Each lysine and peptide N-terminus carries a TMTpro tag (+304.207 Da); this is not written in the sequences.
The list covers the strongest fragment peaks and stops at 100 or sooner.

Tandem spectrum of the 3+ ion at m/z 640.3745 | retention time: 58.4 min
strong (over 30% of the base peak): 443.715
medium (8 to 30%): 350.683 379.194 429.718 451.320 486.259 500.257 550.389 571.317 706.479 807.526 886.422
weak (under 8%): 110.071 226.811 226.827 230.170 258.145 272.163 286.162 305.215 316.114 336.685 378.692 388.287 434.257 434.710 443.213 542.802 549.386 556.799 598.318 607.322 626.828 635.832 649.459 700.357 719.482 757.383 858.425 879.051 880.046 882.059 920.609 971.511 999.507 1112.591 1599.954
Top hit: EHEGEIITGVVK
Confidence: 99%
Modifications: only the fixed ones | Precursor mass error: -0.2 ppm | Explained intensity: 82% | Cleavages seen: 11 of 11 | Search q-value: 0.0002 | Precursor neutral mass: 1918.102 Da
Explained peaks: [(443.715, "b5++"), (500.257, "b6++"), (451.320, "y1"), (550.389, "y2"), (379.194, "b4++"), (807.526, "y5"), (706.479, "y4"), (886.422, "b5"), (350.683, "b3++"), (571.317, "b2"), (598.318, "b8-H2O++"), (999.507, "b6"), (286.162, "b2++"), (434.257, "b1"), (556.799, "b7++"), (920.609, "y6"), (649.459, "y3"), (700.357, "b3"), (626.828, "b9-H2O++"), (635.832, "b9++"), (434.710, "b5-H2O++"), (272.163, "int(ITG)"), (858.425, "a5"), (757.383, "b4"), (305.215, "cleaved tag"), (316.114, "int(EGE)"), (971.511, "a6"), (258.145, "int(TGV)"), (110.071, "H immonium"), (1112.591, "b7"), (607.322, "b8++")]

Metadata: Proteins were digested with trypsin. Data were collected on Orbitrap Fusion Lumos.